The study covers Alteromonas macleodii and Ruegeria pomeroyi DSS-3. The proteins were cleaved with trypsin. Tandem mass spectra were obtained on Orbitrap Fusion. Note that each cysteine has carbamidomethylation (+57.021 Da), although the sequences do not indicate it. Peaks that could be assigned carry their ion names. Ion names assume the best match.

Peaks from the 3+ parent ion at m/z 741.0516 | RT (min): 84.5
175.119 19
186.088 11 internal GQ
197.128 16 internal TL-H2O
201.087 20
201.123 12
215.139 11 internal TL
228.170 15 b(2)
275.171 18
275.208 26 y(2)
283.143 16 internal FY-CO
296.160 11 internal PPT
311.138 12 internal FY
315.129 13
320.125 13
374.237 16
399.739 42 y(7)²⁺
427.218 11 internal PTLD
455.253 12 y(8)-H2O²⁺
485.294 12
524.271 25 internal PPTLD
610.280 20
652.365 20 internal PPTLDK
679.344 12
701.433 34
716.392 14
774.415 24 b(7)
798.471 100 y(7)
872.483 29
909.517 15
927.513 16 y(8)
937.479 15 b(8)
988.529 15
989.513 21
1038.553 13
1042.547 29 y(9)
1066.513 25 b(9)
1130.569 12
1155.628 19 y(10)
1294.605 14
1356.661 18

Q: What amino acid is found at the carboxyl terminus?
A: That is lysine (K).

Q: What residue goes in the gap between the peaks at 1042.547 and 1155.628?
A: That is a gap of 113.081, so it matches leucine or isoleucine (L/I) (residue mass 113.084).

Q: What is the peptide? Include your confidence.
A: VKVDGQFYELDEPPTLDKK
Reliability: almost certain
Could also be: none found

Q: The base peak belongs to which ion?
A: The peak at m/z 798.471 is the ion y(7), which here means the last 7 residues (PPTLDKK), charge 1+.

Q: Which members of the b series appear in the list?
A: b2, b7, b8 and b9.

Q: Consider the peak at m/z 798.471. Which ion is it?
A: m/z 798.471: y(7), the last 7 residues (PPTLDKK), charge 1+.